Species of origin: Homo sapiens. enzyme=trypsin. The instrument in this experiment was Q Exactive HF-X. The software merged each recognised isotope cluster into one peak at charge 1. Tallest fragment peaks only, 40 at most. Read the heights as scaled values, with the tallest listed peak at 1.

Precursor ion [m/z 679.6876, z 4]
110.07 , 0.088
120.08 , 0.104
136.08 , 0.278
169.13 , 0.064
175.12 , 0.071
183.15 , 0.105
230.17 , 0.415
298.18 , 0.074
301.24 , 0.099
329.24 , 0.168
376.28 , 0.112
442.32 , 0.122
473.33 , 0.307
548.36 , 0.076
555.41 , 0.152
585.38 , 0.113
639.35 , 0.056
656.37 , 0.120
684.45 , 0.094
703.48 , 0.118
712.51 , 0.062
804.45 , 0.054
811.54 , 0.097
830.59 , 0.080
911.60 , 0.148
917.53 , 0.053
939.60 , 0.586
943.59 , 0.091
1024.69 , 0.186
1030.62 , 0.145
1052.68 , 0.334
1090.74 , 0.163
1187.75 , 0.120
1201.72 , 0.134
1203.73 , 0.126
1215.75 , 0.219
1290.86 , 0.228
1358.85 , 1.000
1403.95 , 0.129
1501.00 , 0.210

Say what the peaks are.
ion	m/z
y(1)	376.28
y(2)	473.33
y(3)	830.59
y(5)	1090.74
y(7)	1290.86
y(8)	1403.95
y(9)	1501.00
b(5)	811.54
b(6)	939.60
b(7)	1052.68
b(8)	1215.75
a(6)	911.60
a(7)	1024.69
a(8)	1187.75
int(PIS)	298.18
F immonium	120.08
Y immonium	136.08
cleaved tag	230.17

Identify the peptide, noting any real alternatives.
[+229.1629]-RLQIAQLYPISIFIK[+229.1629]PK[+229.1629] (prob. 0.99)

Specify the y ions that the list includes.
y1, y2, y3, y5, y7, y8 and y9.

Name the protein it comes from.
Disks large homolog 1 (DLG1, Q12959), residues 817 to 833.